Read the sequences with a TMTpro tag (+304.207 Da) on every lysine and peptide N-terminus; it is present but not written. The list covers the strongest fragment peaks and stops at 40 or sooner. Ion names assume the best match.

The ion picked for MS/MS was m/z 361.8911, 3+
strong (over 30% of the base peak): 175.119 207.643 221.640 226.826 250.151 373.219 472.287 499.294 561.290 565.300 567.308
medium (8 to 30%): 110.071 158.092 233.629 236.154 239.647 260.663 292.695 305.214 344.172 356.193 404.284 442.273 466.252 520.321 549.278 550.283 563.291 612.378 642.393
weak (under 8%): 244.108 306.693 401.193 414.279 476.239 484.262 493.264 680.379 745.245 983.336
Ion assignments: 110.07: imm. H; 158.09: y1-NH3; 175.12: y1; 221.64: b1++; 250.15: b2++; 305.21: tag ion; 306.69: b3++; 356.19: y3-NH3; 373.22: y3; 414.28: a1; 442.27: b1; 472.29: y4; 499.29: b2; 612.38: b3; 642.39: y6
ID: HGIVPTR
Certainty: probable
Alternative assignments: none found
PTMs: only the fixed ones; Formula: C42[13C]7H83N13[15N]2O12; Intensity explained: 45%; Bond coverage: 5 of 6; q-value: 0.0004; Observed mass: 1082.651 Da; Order taken from the database: P5-T6

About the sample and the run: Peptides were produced with trypsin as the protease. The mass spectrometer used for acquisition was Orbitrap Fusion Lumos.